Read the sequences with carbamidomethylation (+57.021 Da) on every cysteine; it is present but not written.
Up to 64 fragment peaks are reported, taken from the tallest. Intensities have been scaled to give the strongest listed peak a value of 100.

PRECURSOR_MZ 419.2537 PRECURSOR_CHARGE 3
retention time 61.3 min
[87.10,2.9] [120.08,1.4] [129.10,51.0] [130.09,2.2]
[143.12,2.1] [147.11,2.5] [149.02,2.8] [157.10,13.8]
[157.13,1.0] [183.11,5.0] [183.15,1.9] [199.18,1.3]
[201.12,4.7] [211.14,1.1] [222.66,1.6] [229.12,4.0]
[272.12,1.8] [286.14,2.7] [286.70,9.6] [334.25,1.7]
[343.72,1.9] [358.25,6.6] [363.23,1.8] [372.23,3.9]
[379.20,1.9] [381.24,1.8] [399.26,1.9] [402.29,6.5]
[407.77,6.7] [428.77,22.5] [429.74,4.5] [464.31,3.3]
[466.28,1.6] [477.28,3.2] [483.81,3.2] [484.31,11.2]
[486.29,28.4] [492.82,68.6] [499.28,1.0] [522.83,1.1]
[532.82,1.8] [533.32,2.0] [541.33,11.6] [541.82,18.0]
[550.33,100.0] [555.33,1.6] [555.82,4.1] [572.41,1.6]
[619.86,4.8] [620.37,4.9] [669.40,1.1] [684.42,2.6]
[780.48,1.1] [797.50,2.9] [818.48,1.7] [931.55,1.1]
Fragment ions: {"147.11": "y1 +K", "286.70": "y4^2+ +RRI", "407.77": "y6^2+ +LE", "464.31": "y7^2+ +L", "492.82": "y8^2+ +G", "550.33": "y9^2+ +D", "157.10": "b1 +(carb)-L", "272.12": "b2 +D", "555.33": "b9^2+", "130.09": "y1-NH3", "684.42": "y5-NH3", "797.50": "y6-NH3", "399.26": "y6-NH3^2+", "483.81": "y8-H2O^2+", "484.31": "y8-NH3^2+", "541.33": "y9-H2O^2+", "541.82": "y9-NH3^2+", "129.10": "a1", "286.14": "internal-DGL"}
Match: (carb)-LDGLLERRIK
Confidence: secure, 99%
Modifications: carbamylation on the N-terminus
Chemical formula: C54H98N18O16
Theoretical neutral mass: 1254.7408 Da
Mass error: -1.2 ppm
Intensity explained: 69%
Protein's organism: Homo sapiens
Measured neutral mass: 1254.739 Da
Order not shown by the fragments: L5-E6, R7-I9

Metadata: Sample: Homo sapiens. Sample details: strain: U2OS; treatment: hydroxyurea; time: 24 h; extract: His10-SUMO-2 conjugate purification (denaturing). The digest was prepared with trypsin. Peptides were fragmented with HCD.